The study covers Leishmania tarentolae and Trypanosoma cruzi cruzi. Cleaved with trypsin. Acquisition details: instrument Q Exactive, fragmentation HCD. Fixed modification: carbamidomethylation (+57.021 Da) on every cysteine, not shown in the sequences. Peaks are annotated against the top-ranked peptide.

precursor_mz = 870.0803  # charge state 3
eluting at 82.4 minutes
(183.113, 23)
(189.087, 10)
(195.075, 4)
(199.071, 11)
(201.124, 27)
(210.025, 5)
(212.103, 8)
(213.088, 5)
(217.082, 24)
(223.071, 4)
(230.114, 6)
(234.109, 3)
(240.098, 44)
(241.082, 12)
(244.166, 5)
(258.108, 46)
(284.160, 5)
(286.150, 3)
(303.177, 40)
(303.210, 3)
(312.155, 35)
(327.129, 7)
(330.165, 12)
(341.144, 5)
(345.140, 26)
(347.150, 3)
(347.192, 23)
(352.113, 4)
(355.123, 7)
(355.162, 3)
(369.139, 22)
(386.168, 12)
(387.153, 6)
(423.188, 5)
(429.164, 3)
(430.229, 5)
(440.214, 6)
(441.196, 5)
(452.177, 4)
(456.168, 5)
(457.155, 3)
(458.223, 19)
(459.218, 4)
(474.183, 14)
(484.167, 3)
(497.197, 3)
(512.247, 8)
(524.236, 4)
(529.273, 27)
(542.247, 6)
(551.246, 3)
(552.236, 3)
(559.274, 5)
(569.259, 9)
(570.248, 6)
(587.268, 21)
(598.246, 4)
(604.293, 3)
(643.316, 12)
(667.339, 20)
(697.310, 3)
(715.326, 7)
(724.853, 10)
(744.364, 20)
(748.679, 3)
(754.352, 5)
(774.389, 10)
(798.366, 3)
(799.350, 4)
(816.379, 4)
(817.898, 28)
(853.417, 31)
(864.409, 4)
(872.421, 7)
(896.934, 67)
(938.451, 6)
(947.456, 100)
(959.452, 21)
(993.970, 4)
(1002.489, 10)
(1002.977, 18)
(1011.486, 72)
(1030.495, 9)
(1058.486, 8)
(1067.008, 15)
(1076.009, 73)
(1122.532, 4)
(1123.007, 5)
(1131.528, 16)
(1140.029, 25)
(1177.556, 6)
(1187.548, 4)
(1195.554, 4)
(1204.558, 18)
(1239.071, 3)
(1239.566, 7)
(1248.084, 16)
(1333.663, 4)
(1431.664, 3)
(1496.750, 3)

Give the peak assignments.
303.177	y2 +QR
529.273	y4 +PE
643.316	y5 +N
744.364	y6 +T
872.421	y7 +Q
959.452	y8 +S
1030.495	y9 +A
1177.556	y10 +F
1333.663	y11 +R
667.339	y11(2+)
724.853	y12(2+) +D
774.389	y13(2+) +V
817.898	y14(2+) +S
853.417	y15(2+) +A
896.934	y16(2+) +S
947.456	y17(2+) +T
1011.486	y18(2+) +Q
1076.009	y19(2+) +E
1140.029	y20(2+) +Q
1204.558	y21(2+) +E
1248.084	y22(2+) +S
201.124	b2 +LS
330.165	b3 +E
458.223	b4 +Q
587.268	b5 +E
715.326	b6 +Q
816.379	b7 +T
1431.664	b13
286.150	y2-NH3
512.247	y4-NH3
938.451	y17-H2O(2+)
1002.489	y18-H2O(2+)
1002.977	y18-NH3(2+)
1067.008	y19-H2O(2+)
1131.528	y20-NH3(2+)
1195.554	y21-H2O(2+)
1239.071	y22-H2O(2+)
1239.566	y22-NH3(2+)
183.113	b2-H2O
312.155	b3-H2O
440.214	b4-H2O
441.196	b4-NH3
569.259	b5-H2O
697.310	b6-H2O
798.366	b7-H2O
799.350	b7-NH3
430.229	a4
559.274	a5
864.409	precursor-NH3(3+)
189.087	internal TS
199.071	internal SE-H2O
212.103	internal NP
217.082	internal SE
230.114	internal QT
240.098	internal EQ-H2O
258.108	internal EQ
327.129	internal SEQ-H2O
341.144	internal NPE
345.140	internal SEQ
355.162	internal PEQ
369.139	internal EQE-H2O
386.168	internal QEQ
387.153	internal EQE
474.183	internal SEQE

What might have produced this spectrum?
LSEQEQTSASVDRFASQTNPEQR 0.99

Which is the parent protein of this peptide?
Uncharacterized protein (LtaPh_2209500, A0A640KGX4, Leishmania tarentolae), residues 1164 to 1186.

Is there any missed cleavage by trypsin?
1, after R13.

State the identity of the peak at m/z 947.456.
That's y17(2+) at m/z 947.456, in other words the last 17 residues (TSASVDRFASQTNPEQR), charge 2+.